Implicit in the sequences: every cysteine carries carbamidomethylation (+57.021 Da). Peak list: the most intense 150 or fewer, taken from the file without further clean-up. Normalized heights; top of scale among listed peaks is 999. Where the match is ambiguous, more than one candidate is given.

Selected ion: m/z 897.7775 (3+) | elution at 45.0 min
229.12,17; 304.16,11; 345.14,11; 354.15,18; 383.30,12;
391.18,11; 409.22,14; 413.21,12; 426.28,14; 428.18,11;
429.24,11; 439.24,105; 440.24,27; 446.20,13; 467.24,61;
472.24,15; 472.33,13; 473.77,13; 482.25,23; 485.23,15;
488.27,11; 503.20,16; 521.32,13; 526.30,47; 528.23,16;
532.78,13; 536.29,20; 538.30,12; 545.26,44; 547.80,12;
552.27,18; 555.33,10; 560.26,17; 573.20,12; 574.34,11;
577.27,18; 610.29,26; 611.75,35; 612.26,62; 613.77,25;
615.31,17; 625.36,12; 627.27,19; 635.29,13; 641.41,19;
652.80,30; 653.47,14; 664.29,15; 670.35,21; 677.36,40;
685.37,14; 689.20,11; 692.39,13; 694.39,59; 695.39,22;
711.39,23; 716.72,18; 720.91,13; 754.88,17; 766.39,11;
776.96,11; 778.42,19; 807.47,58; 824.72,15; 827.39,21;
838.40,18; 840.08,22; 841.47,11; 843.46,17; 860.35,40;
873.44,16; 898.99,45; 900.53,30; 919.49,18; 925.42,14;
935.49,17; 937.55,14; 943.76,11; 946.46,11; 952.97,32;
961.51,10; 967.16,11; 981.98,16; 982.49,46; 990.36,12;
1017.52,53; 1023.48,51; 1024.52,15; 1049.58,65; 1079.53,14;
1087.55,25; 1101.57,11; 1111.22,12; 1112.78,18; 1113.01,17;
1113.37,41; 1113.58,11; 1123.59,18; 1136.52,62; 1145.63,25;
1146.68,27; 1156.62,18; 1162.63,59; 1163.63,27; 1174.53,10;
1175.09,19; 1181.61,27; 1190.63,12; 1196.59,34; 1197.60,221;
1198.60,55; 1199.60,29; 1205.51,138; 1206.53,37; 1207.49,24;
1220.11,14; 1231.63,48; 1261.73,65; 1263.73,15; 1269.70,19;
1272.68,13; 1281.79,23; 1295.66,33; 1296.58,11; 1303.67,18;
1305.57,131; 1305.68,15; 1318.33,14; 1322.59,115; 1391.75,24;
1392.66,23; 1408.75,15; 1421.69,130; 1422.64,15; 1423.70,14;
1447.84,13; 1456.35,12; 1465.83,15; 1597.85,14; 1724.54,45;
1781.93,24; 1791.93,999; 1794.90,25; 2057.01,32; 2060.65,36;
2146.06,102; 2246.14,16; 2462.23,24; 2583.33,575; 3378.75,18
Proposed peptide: TQDTVIALDALSAYWIASHTTEER, probability 30% / other, probability 70%
Peak annotations:
304.16 y2+
635.29 y5+
615.31 y10++
1392.66 y11+
981.98 y17++
1017.52 y18++
2246.14 y20+
1123.59 y20++
2462.23 y22+
1231.63 y22++
1295.66 y23++
345.14 b3+
446.20 b4+
545.26 b5+
2057.01 b19+
1079.53 b20++
428.18 b4-H2O+
528.23 b5-NH3+

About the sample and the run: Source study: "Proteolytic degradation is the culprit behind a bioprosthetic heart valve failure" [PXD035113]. Material from Homo sapiens was analysed. Digestion was done with trypsin. Which instrument? maXis.